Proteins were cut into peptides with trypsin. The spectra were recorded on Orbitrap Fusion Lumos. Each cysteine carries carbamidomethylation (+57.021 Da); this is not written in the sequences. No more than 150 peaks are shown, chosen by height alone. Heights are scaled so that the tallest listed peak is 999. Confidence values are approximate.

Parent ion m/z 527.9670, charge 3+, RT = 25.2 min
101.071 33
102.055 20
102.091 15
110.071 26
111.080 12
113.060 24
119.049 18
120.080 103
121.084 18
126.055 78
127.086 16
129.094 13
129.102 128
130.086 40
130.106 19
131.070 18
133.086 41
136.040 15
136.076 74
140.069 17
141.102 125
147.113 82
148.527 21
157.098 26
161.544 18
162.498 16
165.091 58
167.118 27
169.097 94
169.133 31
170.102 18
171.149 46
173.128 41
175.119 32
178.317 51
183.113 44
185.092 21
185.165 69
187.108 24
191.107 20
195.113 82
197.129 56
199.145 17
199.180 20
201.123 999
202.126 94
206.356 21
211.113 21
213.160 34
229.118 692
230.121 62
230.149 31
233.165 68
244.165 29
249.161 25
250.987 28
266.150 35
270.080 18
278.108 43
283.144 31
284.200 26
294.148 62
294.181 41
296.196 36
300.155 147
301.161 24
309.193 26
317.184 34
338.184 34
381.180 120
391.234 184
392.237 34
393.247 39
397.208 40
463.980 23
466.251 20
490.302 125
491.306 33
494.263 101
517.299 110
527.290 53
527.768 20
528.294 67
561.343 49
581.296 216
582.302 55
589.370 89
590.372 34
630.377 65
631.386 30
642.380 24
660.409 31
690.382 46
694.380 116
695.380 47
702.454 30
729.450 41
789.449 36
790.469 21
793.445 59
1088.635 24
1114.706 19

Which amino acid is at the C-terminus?
K (lysine).

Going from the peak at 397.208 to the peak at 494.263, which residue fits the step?
Subtraction gives 97.055, which matches the residue mass of proline (P) (97.053).

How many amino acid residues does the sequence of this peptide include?
15 residues.

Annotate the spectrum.
- y1, 147.11
- y2, 294.15
- y3, 381.18
- y5, 581.30
- y6, 694.38
- y7, 793.45
- b2, 229.12
- b3, 300.16
- b4, 397.21
- b5, 494.26
- b7, 690.38
- b8, 789.45
- b11, 1088.64
- y1-H2O, 129.10
- y1-NH3, 130.09
- y2-CH4SO, 230.15
- y3-CH4SO, 317.18
- y5-CH4SO, 517.30
- y6-CH4SO, 630.38
- y7-CH4SO, 729.45
- a2, 201.12
- int. AP-CO, 141.10
- int. PP-CO, 167.12
- int. AP, 169.10
- int. PV-CO, 169.13
- int. VV-CO, 171.15
- int. VL-CO, 185.17
- int. PP, 195.11
- int. PV, 197.13
- int. VV, 199.15
- int. VL, 213.16
- int. APP, 266.15
- int. PPV, 294.18
- int. PVV, 296.20
- int. PPPV, 391.23
- int. PPVV, 393.25
- int. PPPVV, 490.30
- int. PPPVVV, 589.37
- y1-H2O 13C, 130.11
- int. AP 13C, 170.10
- a2 13C, 202.13
- b2 13C, 230.12
- b3 13C, 301.16
- int. PPPV 13C, 392.24
- int. PPPVV 13C, 491.31
- y5 13C, 582.30
- int. PPPVVV 13C, 590.37
- y6-CH4SO 13C, 631.39
- y6 13C, 695.38

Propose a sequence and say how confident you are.
DLAPPPVVVLSLSM[Oxidation]K
Probability: 99%

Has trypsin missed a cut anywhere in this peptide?
It has none.

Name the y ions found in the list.
y1, y2, y3, y5, y6 and y7.

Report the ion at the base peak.
The peak at m/z 201.123 is assigned to a2, which represents the first 2 residues (DL), charge 1+, minus CO.